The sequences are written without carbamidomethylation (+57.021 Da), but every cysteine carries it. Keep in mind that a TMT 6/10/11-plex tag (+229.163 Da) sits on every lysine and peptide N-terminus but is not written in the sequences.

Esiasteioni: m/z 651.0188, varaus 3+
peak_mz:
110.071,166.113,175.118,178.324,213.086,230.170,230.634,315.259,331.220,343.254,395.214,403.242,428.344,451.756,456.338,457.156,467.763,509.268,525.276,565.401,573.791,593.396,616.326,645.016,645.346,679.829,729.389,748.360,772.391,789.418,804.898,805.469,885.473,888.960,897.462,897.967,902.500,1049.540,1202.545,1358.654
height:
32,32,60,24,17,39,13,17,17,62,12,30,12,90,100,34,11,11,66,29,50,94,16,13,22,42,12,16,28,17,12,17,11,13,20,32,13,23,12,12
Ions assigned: 456.338: b2+ | 593.396: b3+ | 451.756: y7++ | 525.276: b7++ | 343.254: b1+ | 175.118: y1+ | 573.791: y9++ | 679.829: y11++ | 230.170: whole tag | 457.156: internal PDED | 166.113: y2++ | 110.071: imm(H) | 403.242: b5++ | 565.401: a3+ | 772.391: y6-NH3+ | 1049.540: b7+ | 645.346: parent-NH3+++ | 213.086: internal PD | 315.259: a1+ | 805.469: b5+ | 331.220: y2+ | 789.418: y6+ | 616.326: b9-H2O++ | 748.360: y12++ | 230.634: y3++ | 645.016: parent-H2O+++ | 902.500: y7+ | 888.960: b13++ | 428.344: a2+ | 1358.654: y11+ | 395.214: y6++ | 804.898: y13++ | 509.268: y8++ | 467.763: b6++ | 885.473: y7-NH3+
Best candidate: LIHPDEDISLEERR - 99%
Modified residues: only the fixed ones
Molecular formula: C81[13C]4H140N23[15N]O28
Error: -1.4 ppm
Share of listed intensity explained: 91%
Cleavages seen: 10 of 13
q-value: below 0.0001
Source protein: BUB3-interacting and GLEBS motif-containing protein ZNF207 (ZNF207, O43670)
Location: 363-376
Organism: Homo sapiens
Precursor neutral mass: 1950.035 Da
Residues the ladder does not order: P4-D5, S9-E11

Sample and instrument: The sample was prepared from Homo sapiens. The digestion used trypsin. Instrument: Orbitrap Fusion Lumos; fragmentation: HCD.